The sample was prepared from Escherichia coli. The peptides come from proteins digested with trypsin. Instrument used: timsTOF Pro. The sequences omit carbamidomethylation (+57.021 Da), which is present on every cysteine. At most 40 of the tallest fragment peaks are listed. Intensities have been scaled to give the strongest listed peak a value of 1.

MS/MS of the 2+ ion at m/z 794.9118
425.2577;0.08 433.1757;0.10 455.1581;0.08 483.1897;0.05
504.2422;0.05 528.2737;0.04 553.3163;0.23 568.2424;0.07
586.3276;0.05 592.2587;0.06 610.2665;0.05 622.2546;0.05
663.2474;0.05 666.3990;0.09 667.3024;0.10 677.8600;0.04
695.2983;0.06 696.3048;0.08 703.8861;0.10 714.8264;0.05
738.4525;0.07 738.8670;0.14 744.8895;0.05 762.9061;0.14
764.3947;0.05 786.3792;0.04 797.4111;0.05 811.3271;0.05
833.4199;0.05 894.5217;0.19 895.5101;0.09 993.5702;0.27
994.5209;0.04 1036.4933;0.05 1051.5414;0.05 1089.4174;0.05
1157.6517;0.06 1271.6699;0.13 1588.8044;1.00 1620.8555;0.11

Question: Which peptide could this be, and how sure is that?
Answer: LGM[Oxidation]DYVDILQIHR
Conf.: secure
Runners-up: none in contention

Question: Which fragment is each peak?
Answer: 425.2577 y3 | 553.3163 y4 | 666.3990 y5 | 894.5217 y7 | 993.5702 y8 | 1271.6699 y10 | 433.1757 b4 | 695.2983 b6 | 1036.4933 b9 | 667.3024 a6 | 762.9061 p-CH4SO^2 | 786.3792 p-NH3^2 | 1588.8044 p

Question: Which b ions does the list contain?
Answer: b4, b6 and b9.

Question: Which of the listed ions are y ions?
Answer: y3, y4, y5, y7, y8 and y10.

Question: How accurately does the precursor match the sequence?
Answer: The deviation from the calculated m/z of 794.9112 is +0.7 ppm.